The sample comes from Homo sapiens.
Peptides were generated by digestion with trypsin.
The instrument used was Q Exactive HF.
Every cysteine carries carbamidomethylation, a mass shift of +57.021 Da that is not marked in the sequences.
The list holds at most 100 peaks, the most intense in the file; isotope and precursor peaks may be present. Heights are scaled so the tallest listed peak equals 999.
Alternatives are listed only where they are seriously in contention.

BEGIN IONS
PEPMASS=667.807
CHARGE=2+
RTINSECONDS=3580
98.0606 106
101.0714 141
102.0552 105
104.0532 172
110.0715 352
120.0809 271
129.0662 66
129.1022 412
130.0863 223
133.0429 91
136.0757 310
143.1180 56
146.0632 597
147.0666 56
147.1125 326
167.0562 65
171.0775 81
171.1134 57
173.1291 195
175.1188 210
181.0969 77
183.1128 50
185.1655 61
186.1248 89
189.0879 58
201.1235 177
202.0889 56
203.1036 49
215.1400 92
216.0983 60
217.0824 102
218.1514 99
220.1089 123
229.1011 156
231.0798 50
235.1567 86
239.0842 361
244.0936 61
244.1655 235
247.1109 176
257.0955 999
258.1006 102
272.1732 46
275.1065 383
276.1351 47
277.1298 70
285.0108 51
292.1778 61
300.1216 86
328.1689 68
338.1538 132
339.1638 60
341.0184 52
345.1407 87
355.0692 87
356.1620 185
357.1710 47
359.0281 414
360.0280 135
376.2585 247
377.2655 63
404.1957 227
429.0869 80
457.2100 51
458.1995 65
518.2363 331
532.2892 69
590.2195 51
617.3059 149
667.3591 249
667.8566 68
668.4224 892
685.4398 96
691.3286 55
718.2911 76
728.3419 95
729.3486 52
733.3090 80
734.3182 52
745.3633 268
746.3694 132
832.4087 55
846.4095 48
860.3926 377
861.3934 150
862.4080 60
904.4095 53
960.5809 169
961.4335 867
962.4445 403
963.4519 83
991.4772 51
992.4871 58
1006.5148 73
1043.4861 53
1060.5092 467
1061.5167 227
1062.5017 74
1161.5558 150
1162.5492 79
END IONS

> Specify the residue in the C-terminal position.
K (lysine).

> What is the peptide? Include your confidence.
(ac)-MTVTDQVNCPK, good

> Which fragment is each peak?
m/z 147.1125: y1 +K
m/z 244.1655: y2 +P
m/z 404.1957: y3 +C
m/z 518.2363: y4 +N
m/z 617.3059: y5 +V
m/z 745.3633: y6 +Q
m/z 860.3926: y7 +D
m/z 961.4335: y8 +T
m/z 1060.5092: y9 +V
m/z 1161.5558: y10 +T
m/z 275.1065: b2 +(ac)-MT
m/z 129.1022: y1-H2O
m/z 130.0863: y1-NH3
m/z 728.3419: y6-NH3
m/z 1043.4861: y9-NH3
m/z 257.0955: b2-H2O
m/z 356.1620: b3-H2O
m/z 457.2100: b4-H2O
m/z 146.0632: a1
m/z 247.1109: a2
m/z 173.1291: int. TV-CO
m/z 183.1128: int. TV-H2O
m/z 189.0879: int. TD-CO
m/z 201.1235: int. TV
m/z 216.0983: int. DQ-CO
m/z 217.0824: int. TD
m/z 244.0936: int. DQ
m/z 345.1407: int. TDQ
m/z 101.0714: imm. Q
m/z 104.0532: imm. M
m/z 133.0429: imm. C(cam)
m/z 147.0666: a1 isotope
m/z 258.1006: b2-H2O isotope
m/z 729.3486: y6-NH3 isotope
m/z 746.3694: y6 isotope
m/z 861.3934: y7 isotope
m/z 962.4445: y8 isotope
m/z 963.4519: y8 2nd isotope
m/z 1061.5167: y9 isotope
m/z 1162.5492: y10 isotope

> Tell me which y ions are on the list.
y1, y2, y3, y4, y5, y6, y7, y8, y9 and y10.

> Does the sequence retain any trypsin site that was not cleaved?
No site was missed.

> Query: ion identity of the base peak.
Identity of m/z 257.0955: b2-H2O - the first 2 residues (MT), charge 1+ after loss of water.

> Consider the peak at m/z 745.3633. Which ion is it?
Peak m/z 745.3633 -> y6: the last 6 residues (QVNCPK), charge 1+.